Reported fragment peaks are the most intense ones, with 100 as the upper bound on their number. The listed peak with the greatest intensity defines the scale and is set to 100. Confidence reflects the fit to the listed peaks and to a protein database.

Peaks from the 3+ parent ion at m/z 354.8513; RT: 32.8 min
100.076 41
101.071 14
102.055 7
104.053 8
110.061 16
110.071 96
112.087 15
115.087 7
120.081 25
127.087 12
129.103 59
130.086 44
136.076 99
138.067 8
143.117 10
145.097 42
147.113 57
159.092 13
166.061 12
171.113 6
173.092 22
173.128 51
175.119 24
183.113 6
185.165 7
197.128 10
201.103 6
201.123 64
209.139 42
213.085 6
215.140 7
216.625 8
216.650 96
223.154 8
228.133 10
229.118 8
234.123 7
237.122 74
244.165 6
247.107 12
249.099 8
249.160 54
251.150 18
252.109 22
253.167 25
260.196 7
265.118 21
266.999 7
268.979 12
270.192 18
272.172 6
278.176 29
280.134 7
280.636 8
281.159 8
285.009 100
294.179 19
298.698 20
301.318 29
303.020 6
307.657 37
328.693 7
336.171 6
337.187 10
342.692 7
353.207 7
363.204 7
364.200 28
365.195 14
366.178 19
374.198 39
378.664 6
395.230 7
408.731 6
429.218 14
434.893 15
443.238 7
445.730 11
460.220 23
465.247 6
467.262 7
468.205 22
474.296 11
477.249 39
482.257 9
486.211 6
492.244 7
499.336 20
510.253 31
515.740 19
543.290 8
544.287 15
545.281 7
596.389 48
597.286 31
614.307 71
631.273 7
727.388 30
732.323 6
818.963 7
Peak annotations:
147.11 → y1 +K
260.20 → y2 +L
363.20 → y3 +C
477.25 → y4 +N
614.31 → y5 +H
307.66 → y5(2+)
727.39 → y6 +I
364.20 → y6(2+)
445.73 → y7(2+) +Y
173.09 → b2 +AT
129.10 → y1-H2O
130.09 → y1-NH3
460.22 → y4-NH3
597.29 → y5-NH3
145.10 → a2
365.20 → int. IHN
468.21 → int. IHNC
110.07 → imm(H)
136.08 → imm(Y)
Call: ATYIHNCLK
Confidence in the match: very high, 99%
Other possibilities: none
Mods: none
Chemical formula: C47H75N13O13S
Mass error: -0.7 ppm
Explained intensity: 34%
Precursor neutral mass: 1061.532 Da
Stretches of unproven order: A1-T2

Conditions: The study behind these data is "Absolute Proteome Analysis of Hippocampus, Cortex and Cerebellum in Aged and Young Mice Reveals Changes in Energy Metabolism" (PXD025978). Sample: Mus musculus. Sample details: strain: C57BL/10J; extract: SDS lysate, MED FASP LysC and trypsin digest. The protease used was trypsin. Precursors were fragmented using HCD; instrument: Q Exactive HF.